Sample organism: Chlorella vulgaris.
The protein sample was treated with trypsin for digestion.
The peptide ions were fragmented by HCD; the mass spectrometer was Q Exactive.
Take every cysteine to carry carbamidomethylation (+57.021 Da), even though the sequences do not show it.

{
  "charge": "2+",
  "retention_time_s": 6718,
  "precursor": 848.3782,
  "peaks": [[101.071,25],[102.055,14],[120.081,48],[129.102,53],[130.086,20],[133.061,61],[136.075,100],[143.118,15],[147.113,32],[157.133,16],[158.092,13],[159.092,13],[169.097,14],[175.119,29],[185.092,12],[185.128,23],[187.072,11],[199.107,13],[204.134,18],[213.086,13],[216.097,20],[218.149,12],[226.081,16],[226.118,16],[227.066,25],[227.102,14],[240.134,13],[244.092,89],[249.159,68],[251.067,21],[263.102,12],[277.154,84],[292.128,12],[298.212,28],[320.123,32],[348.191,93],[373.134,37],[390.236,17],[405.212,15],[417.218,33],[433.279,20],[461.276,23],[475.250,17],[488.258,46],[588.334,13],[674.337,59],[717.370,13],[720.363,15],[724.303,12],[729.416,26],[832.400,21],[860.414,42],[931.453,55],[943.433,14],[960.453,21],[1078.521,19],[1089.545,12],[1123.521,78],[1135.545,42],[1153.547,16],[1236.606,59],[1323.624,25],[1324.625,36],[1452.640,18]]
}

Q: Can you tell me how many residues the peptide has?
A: Residue count: 15.

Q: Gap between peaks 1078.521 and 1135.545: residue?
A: That is a gap of 57.024, so it matches glycine (G) (residue mass 57.021).

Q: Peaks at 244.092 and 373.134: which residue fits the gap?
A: Observed 129.042, residue mass 129.043, matched to glutamate (E).

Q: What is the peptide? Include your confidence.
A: DQESTGFAWWAGNAR (confident)

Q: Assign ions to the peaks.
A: 175.119 -> y1, 417.218 -> y4, 488.258 -> y5, 674.337 -> y6, 860.414 -> y7, 931.453 -> y8, 1078.521 -> y9, 1135.545 -> y10, 1323.624 -> y12, 244.092 -> b2, 373.134 -> b3, 158.092 -> y1-NH3, 226.081 -> b2-H2O, 227.066 -> b2-NH3, 216.097 -> a2, 101.071 -> imm. Q, 102.055 -> imm. E, 120.081 -> imm. F, 159.092 -> imm. W, 1324.625 -> y12 iso1

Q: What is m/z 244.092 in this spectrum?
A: What appears at m/z 244.092 is b2, namely the first 2 residues (DQ), charge 1+.

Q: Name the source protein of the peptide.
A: Photosystem II CP43 reaction center protein (psbC, P56308), residues 27 to 41; number of other genes with the same peptide: 1.

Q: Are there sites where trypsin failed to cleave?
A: It has none.

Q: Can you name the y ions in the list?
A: y1, y4, y5, y6, y7, y8, y9, y10 and y12.